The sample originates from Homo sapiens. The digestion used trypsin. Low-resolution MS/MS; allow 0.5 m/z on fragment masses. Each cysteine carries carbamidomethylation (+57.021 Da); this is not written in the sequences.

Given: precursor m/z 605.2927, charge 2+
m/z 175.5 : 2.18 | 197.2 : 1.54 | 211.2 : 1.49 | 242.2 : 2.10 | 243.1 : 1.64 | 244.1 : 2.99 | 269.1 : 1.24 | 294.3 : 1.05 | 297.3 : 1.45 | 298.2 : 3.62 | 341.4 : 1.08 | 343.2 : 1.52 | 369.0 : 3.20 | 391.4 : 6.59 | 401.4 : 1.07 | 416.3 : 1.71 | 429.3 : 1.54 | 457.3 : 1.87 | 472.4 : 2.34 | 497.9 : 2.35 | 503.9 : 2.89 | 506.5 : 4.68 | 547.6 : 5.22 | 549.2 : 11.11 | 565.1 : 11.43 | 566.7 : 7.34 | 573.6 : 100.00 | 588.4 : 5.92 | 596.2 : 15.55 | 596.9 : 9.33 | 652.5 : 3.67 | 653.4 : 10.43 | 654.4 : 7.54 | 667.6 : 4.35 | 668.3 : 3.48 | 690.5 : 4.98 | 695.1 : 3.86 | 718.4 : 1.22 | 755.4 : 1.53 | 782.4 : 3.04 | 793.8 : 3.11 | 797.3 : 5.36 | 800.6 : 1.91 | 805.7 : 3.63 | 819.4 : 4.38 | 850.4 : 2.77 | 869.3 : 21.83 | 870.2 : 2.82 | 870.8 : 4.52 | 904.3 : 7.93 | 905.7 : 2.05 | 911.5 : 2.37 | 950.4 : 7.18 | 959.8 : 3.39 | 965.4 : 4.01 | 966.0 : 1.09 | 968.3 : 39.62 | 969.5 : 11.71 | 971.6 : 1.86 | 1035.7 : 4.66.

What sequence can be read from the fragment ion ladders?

Precursor: m/z 605.2927; charge: 2+; neutral mass: 1208.571 Da.

From a start of water plus a proton (19.018), the y ions read from the C-terminal end:
y? 391.4: +372.4 = a mass that would fit W + W
y? 506.5: +115.1 = D
y? 653.4: +146.9 = a mass that would fit F, or M(+15.99)
y? 782.4: +129.0 = E
y? 869.3: +86.9 = S
y? 968.3: +99.0 = V
Gap from the last y ion to MH+: 241.3 = a gap that could be K/Q + L/I

Take a proton (1.007) as the start and read the b series from the N-terminus:
b2 242.2: +241.2 = a gap that could be K/Q + L/I
b? 819.4: +577.2 = a gap (residues unknown)
b? 1035.7: +216.3 = a gap that could be D + T, or E + S
Last b -> MH+ - H2O (whole peptide): 155.9 = R

Reading, N- to C-terminus: {241.2}VSE{146.9}D{216.3}R (unresolved stretches are given as masses).

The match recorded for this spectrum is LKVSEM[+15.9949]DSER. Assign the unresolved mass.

- LK: calculated 241.179, observed 241.2
- M[+15.9949]: calculated 147.035, observed 146.9
- SE: calculated 216.075, observed 216.3
Peptide mass: 1208.571 Da (calculated).

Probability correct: 0.99
Annotated peaks: 242.2 is b2, 391.4 is y3, 506.5 is y4, 549.2 is y9^2, 596.2 is precursor-18^2, 653.4 is y5, 782.4 is y6, 819.4 is b7, 869.3 is y7, 870.2 is y7 isotope, 950.4 is y8-18, 968.3 is y8, 969.5 is y8 isotope, 1035.7 is b9